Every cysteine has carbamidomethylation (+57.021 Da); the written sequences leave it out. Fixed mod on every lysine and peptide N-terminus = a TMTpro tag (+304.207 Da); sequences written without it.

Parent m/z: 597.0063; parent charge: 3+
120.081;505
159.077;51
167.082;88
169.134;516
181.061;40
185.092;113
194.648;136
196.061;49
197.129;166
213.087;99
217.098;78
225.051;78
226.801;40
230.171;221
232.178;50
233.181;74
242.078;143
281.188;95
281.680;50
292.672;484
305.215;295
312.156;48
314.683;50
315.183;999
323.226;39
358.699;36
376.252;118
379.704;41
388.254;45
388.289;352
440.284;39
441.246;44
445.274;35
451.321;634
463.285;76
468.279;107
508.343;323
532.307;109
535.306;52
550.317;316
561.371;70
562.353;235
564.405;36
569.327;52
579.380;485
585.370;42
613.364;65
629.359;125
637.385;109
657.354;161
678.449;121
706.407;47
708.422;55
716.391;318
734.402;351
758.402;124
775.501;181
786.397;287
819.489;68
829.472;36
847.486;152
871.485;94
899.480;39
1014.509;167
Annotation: 451.321 y1+, 508.343 y2+, 637.385 y3+, 708.422 y4+, 376.252 b1+, 463.285 b2+, 550.317 b3+, 734.402 b5+, 847.486 b6+, 445.274 b2-H2O+, 532.307 b3-H2O+, 629.359 b4-H2O+, 716.391 b5-H2O+, 829.472 b6-H2O+, 706.407 a5+, 819.489 a6+, 120.081 Imm-F, 305.215 whole tag
Match: ASSPSLFSAEGK
Probability: 0.99
Share of listed intensity explained: 36%; Cleavages seen: 9 of 11; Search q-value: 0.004; Protein match: SH3 domain-containing kinase-binding protein 1 (Sh3kbp1, Q925Q9); Position in protein: 629-640; Protein's organism: Rattus norvegicus; Observed mass: 1787.997 Da

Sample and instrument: This sample is of Rattus norvegicus origin. The sample: material: whole brain. Cleaved with trypsin. Acquisition details: instrument Orbitrap Fusion, fragmentation HCD.